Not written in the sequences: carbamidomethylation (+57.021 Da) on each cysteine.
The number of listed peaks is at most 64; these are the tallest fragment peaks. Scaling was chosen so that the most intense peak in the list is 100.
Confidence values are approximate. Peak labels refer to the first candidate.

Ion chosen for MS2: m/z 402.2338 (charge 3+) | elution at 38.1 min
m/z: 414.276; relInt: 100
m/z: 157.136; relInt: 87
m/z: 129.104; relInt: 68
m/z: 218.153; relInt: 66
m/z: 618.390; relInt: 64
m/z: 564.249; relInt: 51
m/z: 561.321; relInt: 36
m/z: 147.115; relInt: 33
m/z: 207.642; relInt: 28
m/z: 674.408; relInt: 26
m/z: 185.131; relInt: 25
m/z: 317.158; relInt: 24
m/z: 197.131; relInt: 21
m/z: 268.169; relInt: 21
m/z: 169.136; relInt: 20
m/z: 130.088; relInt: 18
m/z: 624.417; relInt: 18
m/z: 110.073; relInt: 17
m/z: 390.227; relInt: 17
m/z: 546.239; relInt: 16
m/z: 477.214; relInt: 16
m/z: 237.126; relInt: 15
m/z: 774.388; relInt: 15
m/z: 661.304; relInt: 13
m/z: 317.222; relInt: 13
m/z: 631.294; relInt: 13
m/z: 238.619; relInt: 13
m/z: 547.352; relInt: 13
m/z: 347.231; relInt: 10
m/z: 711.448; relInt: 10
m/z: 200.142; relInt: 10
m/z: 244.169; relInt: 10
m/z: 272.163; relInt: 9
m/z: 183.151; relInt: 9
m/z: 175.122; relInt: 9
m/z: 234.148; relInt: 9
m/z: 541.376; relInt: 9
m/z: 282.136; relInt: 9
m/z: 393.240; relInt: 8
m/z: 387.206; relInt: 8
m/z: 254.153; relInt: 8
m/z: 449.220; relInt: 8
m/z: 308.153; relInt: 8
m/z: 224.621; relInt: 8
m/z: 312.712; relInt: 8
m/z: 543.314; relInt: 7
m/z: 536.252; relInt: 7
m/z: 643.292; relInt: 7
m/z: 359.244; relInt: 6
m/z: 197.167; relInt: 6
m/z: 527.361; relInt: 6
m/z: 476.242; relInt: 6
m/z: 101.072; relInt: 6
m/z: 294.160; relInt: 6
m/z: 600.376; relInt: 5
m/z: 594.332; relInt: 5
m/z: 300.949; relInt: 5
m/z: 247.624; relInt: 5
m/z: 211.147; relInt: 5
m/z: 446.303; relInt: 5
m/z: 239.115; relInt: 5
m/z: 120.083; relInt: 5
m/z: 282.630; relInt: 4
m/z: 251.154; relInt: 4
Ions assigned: {"y1 +K": 147.115, "y2 +A": 218.153, "y3 +V": 317.222, "y4 +P": 414.276, "y4²⁺": 207.642, "y5 +L": 527.361, "y6 +P": 624.417, "y6²⁺": 312.712, "y7 +S": 711.448, "b4²⁺": 247.624, "y1-H2O": 129.104, "y1-NH3": 130.088, "y2-H2O": 200.142, "b4-NH3": 477.214, "b4-H2O²⁺": 238.619, "b4-NH3²⁺": 239.115, "b5-NH3": 564.249, "b5-H2O²⁺": 282.136, "b5-NH3²⁺": 282.630, "b6-NH3": 661.304, "b7-NH3": 774.388, "b7-H2O²⁺": 387.206, "a1": 101.072, "int(PV-CO)": 169.136, "int(PL-CO)": 183.151, "int(PV)": 197.131, "int(PL)": 211.147, "int(LH)": 251.154, "int(PVA)": 268.169, "imm H": 110.073}
Best hit: QDLHSPLPVAK
Probability: 99%
Close rivals: none found
Modified residues: none; Chemical formula: C54H89N15O16; Monoisotopic mass: 1203.6612 Da; Error: +15.2 ppm; Matched intensity: 55%; Backbone bonds with an ion: 7 of 10; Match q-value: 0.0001; Protein match: ATP synthase subunit alpha (atpA, A0AAW9K0G7); Location: 422-432; Species: Carnobacterium maltaromaticum; Precursor neutral mass: 1203.680 Da

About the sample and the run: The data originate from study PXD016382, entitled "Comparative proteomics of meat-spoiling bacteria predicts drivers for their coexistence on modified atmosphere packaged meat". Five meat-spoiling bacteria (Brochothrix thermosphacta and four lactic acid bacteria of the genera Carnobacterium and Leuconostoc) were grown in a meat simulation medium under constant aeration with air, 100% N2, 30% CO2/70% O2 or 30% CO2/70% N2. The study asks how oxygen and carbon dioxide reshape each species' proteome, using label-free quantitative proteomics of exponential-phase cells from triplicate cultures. The sample: material: bacterial cells; medium: meat simulation medium; time: exponential growth phase. The peptides result from digestion with trypsin. Run on Q Exactive HF-X, fragmented with HCD.